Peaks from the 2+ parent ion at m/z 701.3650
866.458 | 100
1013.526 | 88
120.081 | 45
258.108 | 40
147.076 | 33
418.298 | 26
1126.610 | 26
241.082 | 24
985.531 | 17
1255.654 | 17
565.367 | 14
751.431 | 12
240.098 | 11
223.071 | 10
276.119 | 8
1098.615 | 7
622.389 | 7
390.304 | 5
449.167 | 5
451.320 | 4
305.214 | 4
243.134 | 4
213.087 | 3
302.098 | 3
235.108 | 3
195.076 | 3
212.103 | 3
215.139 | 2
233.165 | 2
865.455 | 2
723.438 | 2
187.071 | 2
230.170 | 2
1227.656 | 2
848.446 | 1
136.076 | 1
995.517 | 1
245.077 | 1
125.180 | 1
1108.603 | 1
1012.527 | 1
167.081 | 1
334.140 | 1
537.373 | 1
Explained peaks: y1 +Q at 147.076 | y2 +E at 276.119 | b1 +[TMTpro]-I at 418.298 | b2 +F at 565.367 | b3 +G at 622.389 | b4 +E at 751.431 | b5 +D at 866.458 | b6 +F at 1013.526 | b7 +I at 1126.610 | b8 +E at 1255.654 | y2-H2O at 258.108 | b5-H2O at 848.446 | b6-H2O at 995.517 | b7-H2O at 1108.603 | a1 at 390.304 | a2 at 537.373 | a4 at 723.438 | a6 at 985.531 | a7 at 1098.615 | a8 at 1227.656 | int. GE at 187.071 | int. IE-CO at 215.139 | int. IE at 243.134 | int. ED at 245.077 | int. GED at 302.098 | int. FGE at 334.140 | int. FGED at 449.167 | imm(F) at 120.081 | whole tag at 305.214
Top candidate: [TMTpro]-IFGEDFIEQ - 99%
PTMs: a TMTpro tag on the N-terminus
Calculated monoisotopic mass: 1400.7148 Da
Matched intensity: 87%
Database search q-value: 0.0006
Protein's organism: Mus musculus
Observed mass: 1400.715 Da
Order not shown by the fragments: none

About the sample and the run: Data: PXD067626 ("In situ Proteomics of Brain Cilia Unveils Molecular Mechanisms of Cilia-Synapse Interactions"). Biological source: Mus musculus. Sample details: extract: streptavidin-enriched biotinylated proteins; fraction: fraction 3. The proteins were cleaved with trypsin. The experiment used HCD for fragmentation.